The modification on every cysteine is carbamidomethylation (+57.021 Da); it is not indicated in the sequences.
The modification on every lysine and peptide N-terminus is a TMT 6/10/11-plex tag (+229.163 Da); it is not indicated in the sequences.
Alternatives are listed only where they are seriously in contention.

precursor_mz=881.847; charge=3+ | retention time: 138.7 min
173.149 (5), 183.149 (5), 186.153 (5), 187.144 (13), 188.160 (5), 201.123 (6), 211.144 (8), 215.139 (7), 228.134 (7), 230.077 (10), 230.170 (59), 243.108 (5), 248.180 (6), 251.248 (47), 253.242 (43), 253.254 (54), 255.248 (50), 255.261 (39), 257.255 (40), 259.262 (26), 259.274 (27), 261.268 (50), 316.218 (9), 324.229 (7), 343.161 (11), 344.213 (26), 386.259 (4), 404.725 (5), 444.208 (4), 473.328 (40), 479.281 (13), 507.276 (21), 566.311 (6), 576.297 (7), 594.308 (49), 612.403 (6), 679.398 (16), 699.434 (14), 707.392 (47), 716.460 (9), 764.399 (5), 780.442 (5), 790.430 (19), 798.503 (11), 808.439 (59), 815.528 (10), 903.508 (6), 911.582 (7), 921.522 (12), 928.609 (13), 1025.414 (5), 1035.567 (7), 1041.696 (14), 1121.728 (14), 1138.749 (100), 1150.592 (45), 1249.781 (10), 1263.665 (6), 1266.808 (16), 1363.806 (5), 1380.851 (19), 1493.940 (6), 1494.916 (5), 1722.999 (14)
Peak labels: 473.328 = y2, 716.460 = y4, 815.528 = y5, 928.609 = y6, 1041.696 = y7, 1138.749 = y8, 1266.808 = y9, 1380.851 = y10, 1493.940 = y11, 1722.999 = y13, 344.213 = b1, 507.276 = b2, 594.308 = b3, 707.392 = b4, 808.439 = b5, 921.522 = b6, 1035.567 = b7, 1150.592 = b8, 1263.665 = b9, 612.403 = y3-NH3, 699.434 = y4-NH3, 798.503 = y5-NH3, 911.582 = y6-NH3, 1121.728 = y8-NH3, 1249.781 = y9-NH3, 576.297 = b3-H2O, 790.430 = b5-H2O, 903.508 = b6-H2O, 316.218 = a1, 479.281 = a2, 566.311 = a3, 679.398 = a4, 780.442 = a5, 183.149 = internal-PL-CO, 187.144 = internal-IT-CO, 201.123 = internal-SI, 211.144 = internal-PL, 215.139 = internal-IT, 228.134 = internal-IN, 230.077 = internal-ND, 243.108 = internal-NQ, 324.229 = internal-PLL, 343.161 = internal-IND, 444.208 = internal-TIND, 230.170 = whole tag
Possible peptides:
- NYSITINDLNQPLLVSRPK (prob. 99%)
Modified residues: only the fixed ones
Molecular formula: C113[13C]8H201N29[15N]2O34
Calculated monoisotopic mass: 2642.5161 Da
Share of listed intensity explained: 65%
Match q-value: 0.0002

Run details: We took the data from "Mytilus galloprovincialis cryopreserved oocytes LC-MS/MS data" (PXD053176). Species of origin: Mytilus galloprovincialis. Sample conditions: material: oocytes; multiplexed conditions: seawater control, DMSO 1.5 M, ethylene glycol 1.5 M, each cryoprotectant with flash freezing or monitored slow freezing; fraction: 7. Cleavage enzyme: trypsin. Instrument = LTQ Orbitrap Elite.